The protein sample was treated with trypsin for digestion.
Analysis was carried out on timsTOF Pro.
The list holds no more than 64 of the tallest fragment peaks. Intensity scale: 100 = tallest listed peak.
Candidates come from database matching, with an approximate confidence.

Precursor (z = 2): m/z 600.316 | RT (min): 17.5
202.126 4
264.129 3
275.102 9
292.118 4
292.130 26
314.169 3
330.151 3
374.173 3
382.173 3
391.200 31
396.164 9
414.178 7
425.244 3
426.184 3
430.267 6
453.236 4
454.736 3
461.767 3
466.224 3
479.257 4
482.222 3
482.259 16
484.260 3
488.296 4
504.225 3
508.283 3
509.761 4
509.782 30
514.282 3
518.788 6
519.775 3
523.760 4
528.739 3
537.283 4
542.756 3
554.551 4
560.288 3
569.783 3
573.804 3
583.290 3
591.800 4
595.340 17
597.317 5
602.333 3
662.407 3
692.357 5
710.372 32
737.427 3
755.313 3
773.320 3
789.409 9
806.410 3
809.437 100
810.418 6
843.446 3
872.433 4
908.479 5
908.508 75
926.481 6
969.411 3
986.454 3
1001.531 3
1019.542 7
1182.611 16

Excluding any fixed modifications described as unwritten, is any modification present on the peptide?
The answer is no.

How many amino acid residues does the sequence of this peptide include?
The peptide has 10 residues.

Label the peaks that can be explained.
264.129 a2; 275.102 b2-NH3; 292.130 b2; 314.169 int(VVD); 374.173 b3-NH3; 391.200 b3; 482.259 y4; 509.782 y9-H2O 2+; 518.788 y9 2+; 591.800 precursor-NH3 2+; 595.340 y5; 692.357 y6-H2O; 710.372 y6; 809.437 y7; 908.508 y8; 1019.542 y9-NH3

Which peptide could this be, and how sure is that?
YQVVDISTFK
Probability correct: 0.99

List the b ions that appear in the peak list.
b2 and b3.

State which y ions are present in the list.
y4, y5, y6, y7, y8 and y9.

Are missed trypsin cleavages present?
It has none.